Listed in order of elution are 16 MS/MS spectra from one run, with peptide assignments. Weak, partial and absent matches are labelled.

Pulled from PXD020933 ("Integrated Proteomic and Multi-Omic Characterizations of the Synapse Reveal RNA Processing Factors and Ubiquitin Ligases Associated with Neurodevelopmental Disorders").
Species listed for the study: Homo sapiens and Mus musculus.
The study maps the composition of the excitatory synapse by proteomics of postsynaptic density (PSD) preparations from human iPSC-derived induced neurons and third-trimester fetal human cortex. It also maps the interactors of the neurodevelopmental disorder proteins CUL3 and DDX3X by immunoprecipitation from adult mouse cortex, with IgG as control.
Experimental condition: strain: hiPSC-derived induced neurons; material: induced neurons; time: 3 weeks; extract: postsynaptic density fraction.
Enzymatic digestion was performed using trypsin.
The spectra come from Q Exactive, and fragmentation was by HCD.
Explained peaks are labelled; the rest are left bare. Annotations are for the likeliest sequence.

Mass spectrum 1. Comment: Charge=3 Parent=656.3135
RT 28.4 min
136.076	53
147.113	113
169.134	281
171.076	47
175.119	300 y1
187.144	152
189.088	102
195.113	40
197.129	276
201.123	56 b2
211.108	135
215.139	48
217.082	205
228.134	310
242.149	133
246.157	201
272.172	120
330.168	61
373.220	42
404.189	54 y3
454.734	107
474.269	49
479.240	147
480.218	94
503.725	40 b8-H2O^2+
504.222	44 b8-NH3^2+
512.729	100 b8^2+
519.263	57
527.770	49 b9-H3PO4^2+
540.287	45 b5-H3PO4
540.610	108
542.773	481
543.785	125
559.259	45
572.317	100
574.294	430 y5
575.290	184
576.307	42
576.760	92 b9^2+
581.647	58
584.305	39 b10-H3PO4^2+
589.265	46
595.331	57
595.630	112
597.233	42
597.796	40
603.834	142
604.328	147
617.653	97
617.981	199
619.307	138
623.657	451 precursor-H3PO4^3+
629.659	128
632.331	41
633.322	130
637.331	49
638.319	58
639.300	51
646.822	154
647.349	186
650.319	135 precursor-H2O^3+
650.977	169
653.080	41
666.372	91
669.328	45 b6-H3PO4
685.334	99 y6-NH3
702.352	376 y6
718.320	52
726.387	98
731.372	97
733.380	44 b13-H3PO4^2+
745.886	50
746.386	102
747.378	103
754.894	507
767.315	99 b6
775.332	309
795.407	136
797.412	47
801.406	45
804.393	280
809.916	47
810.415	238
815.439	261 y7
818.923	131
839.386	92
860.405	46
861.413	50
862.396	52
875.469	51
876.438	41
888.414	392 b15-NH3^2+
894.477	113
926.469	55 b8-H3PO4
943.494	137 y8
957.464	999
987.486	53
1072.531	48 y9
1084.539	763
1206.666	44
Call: LSRS[Phospho]NEKEQLQGLNDR (prob. 0.70); LS[Phospho]RSNEKEQLQGLNDR (prob. 0.25)
Observed mass: 1965.919 Da

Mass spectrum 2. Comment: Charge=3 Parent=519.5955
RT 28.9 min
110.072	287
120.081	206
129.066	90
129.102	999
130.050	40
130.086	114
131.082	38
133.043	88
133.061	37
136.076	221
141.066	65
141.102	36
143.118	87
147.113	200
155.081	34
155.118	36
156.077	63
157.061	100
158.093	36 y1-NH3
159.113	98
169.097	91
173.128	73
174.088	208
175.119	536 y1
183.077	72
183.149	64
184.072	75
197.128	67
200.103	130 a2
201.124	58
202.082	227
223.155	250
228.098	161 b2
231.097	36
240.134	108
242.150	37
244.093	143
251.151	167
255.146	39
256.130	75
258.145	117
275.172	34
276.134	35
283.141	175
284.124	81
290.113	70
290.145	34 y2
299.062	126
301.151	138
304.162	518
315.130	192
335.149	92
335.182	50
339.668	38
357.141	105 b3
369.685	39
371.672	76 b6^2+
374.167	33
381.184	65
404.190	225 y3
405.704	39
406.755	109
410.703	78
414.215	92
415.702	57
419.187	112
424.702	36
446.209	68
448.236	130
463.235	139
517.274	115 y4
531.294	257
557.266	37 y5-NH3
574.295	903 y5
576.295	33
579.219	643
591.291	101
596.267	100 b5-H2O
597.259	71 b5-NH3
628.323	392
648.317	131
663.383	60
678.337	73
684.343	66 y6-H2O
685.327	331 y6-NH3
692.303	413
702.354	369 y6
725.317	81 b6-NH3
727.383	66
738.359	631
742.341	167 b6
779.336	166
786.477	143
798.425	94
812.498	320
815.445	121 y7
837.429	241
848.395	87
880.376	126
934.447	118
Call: [Delta:H(2)C(2)]-SNEKEQLQGLNDR (prob. 0.80)
Observed mass: 1555.765 Da

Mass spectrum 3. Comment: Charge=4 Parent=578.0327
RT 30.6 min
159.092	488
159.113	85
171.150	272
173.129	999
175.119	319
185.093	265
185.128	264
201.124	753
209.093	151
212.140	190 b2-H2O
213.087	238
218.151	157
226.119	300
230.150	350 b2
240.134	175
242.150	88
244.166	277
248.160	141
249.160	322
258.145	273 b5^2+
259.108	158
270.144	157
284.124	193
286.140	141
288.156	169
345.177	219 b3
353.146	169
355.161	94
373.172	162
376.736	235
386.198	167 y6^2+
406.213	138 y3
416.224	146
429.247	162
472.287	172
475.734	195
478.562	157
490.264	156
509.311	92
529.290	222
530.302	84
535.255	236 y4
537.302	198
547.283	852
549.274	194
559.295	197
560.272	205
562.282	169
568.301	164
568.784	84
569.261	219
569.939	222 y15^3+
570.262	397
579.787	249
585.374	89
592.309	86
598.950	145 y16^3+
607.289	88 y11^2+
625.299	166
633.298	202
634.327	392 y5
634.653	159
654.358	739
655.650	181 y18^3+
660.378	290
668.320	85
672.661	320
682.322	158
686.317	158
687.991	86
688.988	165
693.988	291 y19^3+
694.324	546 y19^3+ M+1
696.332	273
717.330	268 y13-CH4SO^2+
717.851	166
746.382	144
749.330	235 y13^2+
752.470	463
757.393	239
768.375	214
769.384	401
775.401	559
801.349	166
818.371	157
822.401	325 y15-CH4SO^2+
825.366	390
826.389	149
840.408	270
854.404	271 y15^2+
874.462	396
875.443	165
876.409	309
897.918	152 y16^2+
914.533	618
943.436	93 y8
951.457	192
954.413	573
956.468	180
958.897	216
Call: TKN[Deamidated]GLSPLHM[Oxidation]AAQGDHVEC[Carbamidomethyl]VK (prob. 0.75)
Observed mass: 2308.102 Da

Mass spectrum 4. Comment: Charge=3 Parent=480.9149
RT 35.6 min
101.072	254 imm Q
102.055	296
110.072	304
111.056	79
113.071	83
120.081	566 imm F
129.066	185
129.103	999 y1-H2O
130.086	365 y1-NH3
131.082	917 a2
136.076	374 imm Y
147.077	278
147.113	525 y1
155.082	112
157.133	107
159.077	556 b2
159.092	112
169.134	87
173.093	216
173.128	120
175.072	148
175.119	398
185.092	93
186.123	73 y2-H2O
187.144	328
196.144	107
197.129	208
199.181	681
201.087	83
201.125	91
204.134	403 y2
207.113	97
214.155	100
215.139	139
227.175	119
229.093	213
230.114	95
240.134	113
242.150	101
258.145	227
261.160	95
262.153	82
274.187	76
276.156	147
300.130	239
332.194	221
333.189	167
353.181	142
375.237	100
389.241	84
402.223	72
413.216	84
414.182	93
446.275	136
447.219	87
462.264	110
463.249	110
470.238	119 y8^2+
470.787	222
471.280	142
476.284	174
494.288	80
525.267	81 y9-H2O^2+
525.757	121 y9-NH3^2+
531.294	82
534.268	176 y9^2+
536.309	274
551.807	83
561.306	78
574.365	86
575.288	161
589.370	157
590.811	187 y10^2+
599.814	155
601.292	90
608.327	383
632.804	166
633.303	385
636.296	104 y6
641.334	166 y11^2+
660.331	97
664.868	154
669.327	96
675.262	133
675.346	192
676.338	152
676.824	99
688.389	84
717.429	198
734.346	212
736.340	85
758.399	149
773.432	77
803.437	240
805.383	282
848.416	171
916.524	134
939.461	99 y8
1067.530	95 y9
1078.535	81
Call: SATLQFRPGYDGK selected as M+1 (prob. 0.99)
Mods: none | Elemental formula: C64H98N18O20 | Bond coverage: 7 of 12 | Observed mass: 1439.723 Da (M+1 peak)

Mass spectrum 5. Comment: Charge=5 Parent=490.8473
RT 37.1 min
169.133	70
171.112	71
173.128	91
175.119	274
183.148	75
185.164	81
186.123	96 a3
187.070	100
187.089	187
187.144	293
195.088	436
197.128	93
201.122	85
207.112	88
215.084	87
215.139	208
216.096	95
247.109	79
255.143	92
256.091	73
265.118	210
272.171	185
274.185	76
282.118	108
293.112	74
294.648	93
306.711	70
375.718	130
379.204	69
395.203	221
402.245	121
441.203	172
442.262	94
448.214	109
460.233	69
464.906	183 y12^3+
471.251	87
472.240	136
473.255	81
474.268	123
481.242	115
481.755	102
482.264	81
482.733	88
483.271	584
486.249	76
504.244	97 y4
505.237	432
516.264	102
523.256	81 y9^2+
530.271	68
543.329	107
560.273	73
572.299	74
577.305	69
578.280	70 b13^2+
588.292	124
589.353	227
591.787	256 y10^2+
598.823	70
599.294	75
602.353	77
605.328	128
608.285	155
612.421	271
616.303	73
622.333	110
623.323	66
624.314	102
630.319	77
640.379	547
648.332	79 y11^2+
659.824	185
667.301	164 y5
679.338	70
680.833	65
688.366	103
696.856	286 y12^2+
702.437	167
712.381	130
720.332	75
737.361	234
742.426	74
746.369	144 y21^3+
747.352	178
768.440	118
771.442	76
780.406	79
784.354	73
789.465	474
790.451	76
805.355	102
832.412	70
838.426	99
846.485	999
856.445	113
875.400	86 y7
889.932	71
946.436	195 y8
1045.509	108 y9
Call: AAADSAGKN[Deamidated]GLTPLHVAAHYDNQK (prob. 0.80)
Observed mass: 2449.200 Da

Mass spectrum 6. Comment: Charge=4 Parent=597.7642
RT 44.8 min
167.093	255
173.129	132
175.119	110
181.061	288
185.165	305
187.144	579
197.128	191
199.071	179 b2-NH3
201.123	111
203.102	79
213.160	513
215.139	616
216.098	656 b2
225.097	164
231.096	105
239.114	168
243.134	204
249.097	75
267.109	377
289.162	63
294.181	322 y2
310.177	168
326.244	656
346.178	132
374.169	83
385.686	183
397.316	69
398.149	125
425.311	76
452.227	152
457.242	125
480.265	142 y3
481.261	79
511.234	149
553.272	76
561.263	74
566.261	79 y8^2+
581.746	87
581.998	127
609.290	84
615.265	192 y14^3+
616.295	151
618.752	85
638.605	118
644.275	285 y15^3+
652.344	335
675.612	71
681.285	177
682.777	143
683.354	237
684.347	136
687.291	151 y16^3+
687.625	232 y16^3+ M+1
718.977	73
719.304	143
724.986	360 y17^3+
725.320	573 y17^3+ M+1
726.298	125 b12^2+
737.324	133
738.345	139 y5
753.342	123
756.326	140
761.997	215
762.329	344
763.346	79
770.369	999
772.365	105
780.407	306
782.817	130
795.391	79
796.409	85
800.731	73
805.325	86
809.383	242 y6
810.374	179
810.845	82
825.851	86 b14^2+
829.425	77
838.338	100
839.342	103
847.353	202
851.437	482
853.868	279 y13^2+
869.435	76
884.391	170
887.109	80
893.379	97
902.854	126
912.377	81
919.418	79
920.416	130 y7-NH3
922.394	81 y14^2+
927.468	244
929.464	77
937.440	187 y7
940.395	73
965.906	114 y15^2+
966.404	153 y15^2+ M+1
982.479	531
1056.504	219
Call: SQLESHSDQNMH[Carbamidomethyl]QAEEWFK (prob. 0.70)
Observed mass: 2387.028 Da

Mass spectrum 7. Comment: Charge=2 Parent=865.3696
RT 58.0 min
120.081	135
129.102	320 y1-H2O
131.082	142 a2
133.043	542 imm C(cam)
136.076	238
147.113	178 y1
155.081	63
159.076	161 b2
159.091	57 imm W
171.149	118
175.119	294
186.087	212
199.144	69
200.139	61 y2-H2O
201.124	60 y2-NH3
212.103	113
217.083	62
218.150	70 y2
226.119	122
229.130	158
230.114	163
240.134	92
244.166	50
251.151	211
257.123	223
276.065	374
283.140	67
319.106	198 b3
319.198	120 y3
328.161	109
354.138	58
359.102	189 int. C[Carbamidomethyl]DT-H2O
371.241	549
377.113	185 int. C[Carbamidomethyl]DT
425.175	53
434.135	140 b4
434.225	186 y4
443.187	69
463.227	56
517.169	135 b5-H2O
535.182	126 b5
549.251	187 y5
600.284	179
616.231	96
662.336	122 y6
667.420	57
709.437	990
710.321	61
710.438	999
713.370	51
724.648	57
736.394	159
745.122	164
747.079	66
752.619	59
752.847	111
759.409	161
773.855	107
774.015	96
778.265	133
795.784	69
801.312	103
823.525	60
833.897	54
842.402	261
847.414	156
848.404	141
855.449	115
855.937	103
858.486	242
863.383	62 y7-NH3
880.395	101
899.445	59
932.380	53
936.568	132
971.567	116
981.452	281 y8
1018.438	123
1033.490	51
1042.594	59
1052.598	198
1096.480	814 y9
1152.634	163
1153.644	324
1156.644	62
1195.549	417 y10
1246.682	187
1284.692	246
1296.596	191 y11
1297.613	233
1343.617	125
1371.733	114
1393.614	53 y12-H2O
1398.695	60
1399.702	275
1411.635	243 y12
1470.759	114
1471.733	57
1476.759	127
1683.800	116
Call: SAC[Carbamidomethyl]DTVDTW[Dioxidation]LDDTAK (prob. 0.90)
Mods: carbamidomethylation on C3 and dioxidation on W9 | Elemental formula: C70H108N18O31S | Error: +5.7 ppm | Bond coverage: 12 of 14 | Observed mass: 1728.725 Da

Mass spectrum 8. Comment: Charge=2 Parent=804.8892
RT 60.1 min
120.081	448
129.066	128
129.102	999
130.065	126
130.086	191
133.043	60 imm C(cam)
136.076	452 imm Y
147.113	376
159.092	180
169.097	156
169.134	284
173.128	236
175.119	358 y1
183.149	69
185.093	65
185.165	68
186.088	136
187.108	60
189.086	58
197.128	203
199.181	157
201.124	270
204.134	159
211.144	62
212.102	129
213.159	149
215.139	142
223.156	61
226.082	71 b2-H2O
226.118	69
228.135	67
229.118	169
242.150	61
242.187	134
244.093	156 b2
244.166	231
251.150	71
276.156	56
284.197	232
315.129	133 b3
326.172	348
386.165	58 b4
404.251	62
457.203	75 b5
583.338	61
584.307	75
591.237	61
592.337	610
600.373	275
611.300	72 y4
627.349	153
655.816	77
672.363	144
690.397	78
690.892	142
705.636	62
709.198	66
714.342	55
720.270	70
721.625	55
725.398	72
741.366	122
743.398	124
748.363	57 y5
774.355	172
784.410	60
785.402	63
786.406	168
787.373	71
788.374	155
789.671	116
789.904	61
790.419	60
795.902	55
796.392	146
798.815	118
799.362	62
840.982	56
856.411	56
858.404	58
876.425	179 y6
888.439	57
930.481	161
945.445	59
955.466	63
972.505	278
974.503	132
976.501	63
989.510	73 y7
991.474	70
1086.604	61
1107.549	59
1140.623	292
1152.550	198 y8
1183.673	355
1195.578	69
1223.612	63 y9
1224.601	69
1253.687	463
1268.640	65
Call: [Acetyl]-SNAAAYLQHLC[Carbamidomethyl]YR (prob. 0.40)
Observed mass: 1607.764 Da

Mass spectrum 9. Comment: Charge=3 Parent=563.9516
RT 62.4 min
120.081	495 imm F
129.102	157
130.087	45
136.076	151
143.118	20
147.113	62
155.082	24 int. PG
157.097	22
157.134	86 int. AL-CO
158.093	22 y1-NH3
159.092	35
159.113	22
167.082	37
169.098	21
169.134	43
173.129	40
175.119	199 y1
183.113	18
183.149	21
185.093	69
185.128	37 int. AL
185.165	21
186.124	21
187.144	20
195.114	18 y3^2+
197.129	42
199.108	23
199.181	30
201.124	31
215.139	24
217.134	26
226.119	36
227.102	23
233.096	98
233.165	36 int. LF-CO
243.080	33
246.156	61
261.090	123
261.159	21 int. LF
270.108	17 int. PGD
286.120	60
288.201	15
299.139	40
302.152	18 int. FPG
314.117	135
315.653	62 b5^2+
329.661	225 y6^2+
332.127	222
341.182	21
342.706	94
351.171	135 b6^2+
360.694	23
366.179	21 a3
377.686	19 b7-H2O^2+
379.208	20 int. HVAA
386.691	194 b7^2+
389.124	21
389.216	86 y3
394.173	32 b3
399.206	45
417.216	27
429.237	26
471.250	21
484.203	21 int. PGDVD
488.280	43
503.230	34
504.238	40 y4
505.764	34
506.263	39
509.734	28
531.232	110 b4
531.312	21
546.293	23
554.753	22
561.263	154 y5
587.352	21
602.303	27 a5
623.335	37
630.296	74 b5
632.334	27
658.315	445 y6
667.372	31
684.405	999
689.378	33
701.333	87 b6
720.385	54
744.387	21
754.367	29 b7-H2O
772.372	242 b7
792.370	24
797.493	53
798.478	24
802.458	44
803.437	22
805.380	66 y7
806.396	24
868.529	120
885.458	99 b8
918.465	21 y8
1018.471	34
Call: [Formyl]-HLDHVAALFPGDVDR (prob. 0.70)
Observed mass: 1688.833 Da

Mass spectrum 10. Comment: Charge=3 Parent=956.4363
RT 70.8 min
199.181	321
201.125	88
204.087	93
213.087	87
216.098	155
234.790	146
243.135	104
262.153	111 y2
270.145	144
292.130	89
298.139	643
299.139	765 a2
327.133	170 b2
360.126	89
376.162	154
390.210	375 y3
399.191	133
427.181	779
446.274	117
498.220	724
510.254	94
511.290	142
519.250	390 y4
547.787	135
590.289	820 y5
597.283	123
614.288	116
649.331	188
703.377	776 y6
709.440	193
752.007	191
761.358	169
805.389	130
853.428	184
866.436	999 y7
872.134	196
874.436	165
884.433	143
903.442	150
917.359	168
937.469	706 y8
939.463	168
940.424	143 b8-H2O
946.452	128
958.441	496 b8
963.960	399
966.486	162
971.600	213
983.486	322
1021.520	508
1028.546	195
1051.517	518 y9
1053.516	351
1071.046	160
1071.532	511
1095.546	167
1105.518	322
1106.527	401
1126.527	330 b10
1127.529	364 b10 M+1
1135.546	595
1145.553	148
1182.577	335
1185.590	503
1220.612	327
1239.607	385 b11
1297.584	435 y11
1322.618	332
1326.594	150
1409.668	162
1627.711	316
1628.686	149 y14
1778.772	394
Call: YYSDIGKMPAISDQ[Deamidated]DMNAYLAEQSR (prob. 0.45); YYSDIGKMPAISDQDMNAYLAEQSR selected as M+1 (prob. 0.40)
Observed mass: 2866.287 Da

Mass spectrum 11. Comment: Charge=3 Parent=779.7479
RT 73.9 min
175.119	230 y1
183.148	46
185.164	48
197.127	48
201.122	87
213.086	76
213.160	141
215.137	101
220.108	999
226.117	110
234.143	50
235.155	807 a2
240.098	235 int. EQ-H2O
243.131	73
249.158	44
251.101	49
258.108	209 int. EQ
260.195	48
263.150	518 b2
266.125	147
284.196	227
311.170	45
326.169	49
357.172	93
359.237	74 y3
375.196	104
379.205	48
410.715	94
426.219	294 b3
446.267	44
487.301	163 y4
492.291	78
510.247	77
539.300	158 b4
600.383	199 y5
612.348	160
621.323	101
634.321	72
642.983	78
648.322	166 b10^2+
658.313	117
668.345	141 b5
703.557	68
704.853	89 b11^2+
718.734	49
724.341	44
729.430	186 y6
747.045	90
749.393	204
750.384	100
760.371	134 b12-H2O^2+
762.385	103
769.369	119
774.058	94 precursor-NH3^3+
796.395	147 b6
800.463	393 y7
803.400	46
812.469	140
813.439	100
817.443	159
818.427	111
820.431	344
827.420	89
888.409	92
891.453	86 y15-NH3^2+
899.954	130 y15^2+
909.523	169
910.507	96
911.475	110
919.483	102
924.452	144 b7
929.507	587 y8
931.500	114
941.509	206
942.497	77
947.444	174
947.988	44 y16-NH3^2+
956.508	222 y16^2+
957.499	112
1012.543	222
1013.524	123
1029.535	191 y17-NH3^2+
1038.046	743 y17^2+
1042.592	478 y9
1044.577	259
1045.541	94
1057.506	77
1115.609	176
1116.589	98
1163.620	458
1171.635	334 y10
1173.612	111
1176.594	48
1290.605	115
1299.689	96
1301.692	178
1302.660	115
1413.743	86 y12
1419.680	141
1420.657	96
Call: [Delta:H(2)C(2)]-VHYLEQQNKEIEAEIQALR (prob. 0.85)
Mods: an acetaldehyde adduct on the N-terminus | Error: +4.0 ppm | Bond coverage: 15 of 18 | Observed mass: 2336.222 Da

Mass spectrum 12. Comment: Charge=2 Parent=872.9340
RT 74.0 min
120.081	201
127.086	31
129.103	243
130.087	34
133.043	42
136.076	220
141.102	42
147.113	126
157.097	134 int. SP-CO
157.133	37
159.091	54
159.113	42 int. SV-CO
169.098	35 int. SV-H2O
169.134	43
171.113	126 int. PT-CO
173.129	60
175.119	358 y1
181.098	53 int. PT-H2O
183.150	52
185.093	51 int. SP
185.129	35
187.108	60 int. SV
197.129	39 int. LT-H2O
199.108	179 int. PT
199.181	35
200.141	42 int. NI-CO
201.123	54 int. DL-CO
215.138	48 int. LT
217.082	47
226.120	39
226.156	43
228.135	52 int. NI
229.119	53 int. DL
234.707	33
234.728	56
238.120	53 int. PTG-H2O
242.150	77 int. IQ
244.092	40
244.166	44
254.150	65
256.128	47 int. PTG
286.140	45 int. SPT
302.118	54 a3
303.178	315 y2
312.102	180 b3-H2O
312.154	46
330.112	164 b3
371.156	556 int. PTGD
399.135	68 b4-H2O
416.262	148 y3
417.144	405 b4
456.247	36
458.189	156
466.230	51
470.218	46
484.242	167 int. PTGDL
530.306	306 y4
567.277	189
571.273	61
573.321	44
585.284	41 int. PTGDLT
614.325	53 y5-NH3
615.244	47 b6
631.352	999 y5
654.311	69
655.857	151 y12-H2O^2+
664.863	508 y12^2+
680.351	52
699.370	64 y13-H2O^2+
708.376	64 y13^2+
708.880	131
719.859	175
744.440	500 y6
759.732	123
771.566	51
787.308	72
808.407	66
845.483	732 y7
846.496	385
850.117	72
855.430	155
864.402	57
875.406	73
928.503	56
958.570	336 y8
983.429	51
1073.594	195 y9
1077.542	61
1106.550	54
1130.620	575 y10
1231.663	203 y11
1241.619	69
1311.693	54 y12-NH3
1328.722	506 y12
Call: C[Pyro-carbamidomethyl]SVSPTGDLTITNIQR (prob. 0.70)
Observed mass: 1743.853 Da

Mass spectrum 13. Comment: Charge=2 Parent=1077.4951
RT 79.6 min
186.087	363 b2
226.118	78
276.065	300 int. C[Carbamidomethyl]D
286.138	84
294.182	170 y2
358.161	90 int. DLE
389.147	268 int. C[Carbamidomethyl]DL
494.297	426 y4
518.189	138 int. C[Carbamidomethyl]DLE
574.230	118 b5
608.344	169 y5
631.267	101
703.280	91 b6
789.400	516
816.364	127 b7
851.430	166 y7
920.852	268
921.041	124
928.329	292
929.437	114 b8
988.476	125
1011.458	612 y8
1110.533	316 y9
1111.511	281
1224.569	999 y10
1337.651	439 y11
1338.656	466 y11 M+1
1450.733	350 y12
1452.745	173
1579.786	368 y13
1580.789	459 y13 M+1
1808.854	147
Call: GQC[Carbamidomethyl]DLELINVC[Carbamidomethyl]NENSLFK selected as M+1 (prob. 0.90)
Mods: carbamidomethylation on C3 and carbamidomethylation on C11 | Elemental formula: C90H145N25O32S2 | Bond coverage: 11 of 17 | Observed mass: 2152.976 Da (M+1 peak)

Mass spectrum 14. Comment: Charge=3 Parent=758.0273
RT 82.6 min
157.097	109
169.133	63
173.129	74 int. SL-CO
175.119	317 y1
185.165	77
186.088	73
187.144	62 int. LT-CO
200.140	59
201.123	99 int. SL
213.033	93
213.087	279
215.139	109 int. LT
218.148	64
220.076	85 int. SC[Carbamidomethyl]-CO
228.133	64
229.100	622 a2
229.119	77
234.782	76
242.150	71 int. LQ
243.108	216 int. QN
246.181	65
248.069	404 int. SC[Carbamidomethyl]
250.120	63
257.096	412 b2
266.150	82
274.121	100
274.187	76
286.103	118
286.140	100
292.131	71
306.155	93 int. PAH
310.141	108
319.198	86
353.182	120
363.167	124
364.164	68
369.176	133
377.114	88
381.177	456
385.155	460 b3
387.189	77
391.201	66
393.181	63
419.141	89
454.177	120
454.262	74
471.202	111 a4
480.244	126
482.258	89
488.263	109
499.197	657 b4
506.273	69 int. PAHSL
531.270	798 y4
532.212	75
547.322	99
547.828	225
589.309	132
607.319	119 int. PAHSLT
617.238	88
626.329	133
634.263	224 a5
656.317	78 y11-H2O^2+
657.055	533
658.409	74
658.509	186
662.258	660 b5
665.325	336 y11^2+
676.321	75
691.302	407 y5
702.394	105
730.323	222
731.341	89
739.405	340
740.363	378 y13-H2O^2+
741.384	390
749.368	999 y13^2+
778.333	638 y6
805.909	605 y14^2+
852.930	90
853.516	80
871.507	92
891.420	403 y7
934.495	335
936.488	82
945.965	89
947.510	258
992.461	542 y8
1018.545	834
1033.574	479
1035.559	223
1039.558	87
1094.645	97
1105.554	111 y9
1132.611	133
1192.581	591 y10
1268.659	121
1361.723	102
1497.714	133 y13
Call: C[Pyro-carbamidomethyl]LQNYIPAHSLTLSC[Carbamidomethyl]PVC[Carbamidomethyl]R (prob. 0.75)
Observed mass: 2271.060 Da

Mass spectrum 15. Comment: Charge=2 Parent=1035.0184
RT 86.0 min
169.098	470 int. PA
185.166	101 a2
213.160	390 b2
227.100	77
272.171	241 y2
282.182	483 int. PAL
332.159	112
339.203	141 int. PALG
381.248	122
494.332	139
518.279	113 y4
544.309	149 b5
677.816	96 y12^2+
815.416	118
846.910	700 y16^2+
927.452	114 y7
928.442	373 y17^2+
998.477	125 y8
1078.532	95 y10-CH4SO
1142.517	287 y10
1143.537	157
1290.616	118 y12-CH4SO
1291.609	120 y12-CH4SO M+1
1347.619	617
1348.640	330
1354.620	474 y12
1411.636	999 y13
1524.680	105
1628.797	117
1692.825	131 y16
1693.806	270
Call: VLYPALGPDGSAFFDM[Oxidation]VPR selected as M+1 (prob. 0.99)
Mods: oxidation on M16 | Elemental formula: C96H142N22O27S | Bond coverage: 10 of 18 | Observed mass: 2068.022 Da (M+1 peak)

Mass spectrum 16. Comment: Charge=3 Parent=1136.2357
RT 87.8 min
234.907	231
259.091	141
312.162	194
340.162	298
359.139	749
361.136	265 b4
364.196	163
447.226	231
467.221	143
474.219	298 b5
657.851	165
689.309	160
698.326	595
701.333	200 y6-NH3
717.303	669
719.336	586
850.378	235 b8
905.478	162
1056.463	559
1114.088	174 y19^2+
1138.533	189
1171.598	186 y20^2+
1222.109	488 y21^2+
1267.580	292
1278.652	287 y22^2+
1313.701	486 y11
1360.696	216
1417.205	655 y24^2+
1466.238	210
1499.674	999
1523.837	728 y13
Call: DSTGLVNYLTDDLN[Deamidated]TC[Carbamidomethyl]VPLPKEQLQTVQDK selected as M+1 (prob. 0.85); DSTGLVNYLTDDLNTC[Carbamidomethyl]VPLPKEQLQTVQDK selected as M+2 (prob. 0.05)
Mods: deamidation on N14 and carbamidomethylation on C16 | Elemental formula: C146H237N37O54S | Bond coverage: 9 of 29 | Observed mass: 3405.685 Da (M+1 peak)